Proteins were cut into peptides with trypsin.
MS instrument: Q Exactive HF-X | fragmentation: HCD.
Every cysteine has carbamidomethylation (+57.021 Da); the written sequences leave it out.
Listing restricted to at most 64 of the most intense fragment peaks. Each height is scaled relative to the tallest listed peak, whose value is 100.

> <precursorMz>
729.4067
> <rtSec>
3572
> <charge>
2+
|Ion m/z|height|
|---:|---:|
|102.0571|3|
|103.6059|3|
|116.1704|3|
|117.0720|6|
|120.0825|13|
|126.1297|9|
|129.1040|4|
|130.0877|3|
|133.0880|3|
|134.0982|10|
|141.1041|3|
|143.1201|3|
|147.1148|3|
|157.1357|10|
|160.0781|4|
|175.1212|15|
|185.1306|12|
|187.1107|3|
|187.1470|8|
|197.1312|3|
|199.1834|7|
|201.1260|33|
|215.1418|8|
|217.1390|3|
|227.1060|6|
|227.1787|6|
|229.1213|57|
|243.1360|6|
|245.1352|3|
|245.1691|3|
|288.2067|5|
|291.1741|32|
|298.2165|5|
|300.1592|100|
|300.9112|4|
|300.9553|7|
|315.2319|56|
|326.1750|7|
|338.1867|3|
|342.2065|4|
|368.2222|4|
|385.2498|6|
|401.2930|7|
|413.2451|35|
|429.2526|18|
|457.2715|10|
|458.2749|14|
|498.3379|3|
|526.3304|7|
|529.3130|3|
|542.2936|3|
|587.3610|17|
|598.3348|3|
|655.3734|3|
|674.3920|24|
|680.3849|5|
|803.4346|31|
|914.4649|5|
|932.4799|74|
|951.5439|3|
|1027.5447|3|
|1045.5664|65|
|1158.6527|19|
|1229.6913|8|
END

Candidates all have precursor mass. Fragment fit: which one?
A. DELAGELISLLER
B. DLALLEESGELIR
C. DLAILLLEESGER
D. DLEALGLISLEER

Option B, DLALLEESGELIR. How many b and y ions does each candidate match? 1 for A, 15 for B, 9 for C and 3 for D.

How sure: 0.99
Labelled peaks:
ion	m/z
E immonium	102.0571
internal LA-CO	157.1357
y1	175.1212
internal LA	185.1306
internal LL-CO	199.1834
a2	201.1260
internal LE-CO	215.1418
internal LL	227.1787
b2	229.1213
internal LE	243.1360
y2	288.2067
internal LAL	298.2165
b3	300.1592
a4	385.2498
y3	401.2930
b4	413.2451
a5	498.3379
b5	526.3304
y5	587.3610
b6	655.3734
y6	674.3920
y7	803.4346
y8-H2O	914.4649
y8	932.4799
y9	1045.5664
y10	1158.6527
y11	1229.6913